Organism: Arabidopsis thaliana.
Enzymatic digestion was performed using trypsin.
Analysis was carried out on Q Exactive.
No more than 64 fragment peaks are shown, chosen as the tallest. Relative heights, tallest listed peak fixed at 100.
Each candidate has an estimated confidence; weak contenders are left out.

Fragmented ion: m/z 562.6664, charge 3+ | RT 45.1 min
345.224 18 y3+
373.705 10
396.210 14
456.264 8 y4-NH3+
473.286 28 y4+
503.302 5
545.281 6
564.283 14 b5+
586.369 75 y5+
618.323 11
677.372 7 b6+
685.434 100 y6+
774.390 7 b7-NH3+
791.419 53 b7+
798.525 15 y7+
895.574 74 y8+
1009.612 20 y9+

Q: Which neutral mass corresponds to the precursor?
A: 1684.977 Da. Working: subtract the proton mass 1.00728 from the m/z, then multiply by 3.

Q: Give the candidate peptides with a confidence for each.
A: {"VFGLM(+15.99)INPLVLQGIR": 0.99}

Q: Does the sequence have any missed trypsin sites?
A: No, none.

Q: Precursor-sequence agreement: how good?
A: Error +4.5 ppm vs. calculated m/z 562.6639.

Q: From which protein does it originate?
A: Pyruvate, phosphate dikinase regulatory protein 1, chloroplastic (RP1, O49562), residues 312 to 326 (not unique: other genes encoding it, 1).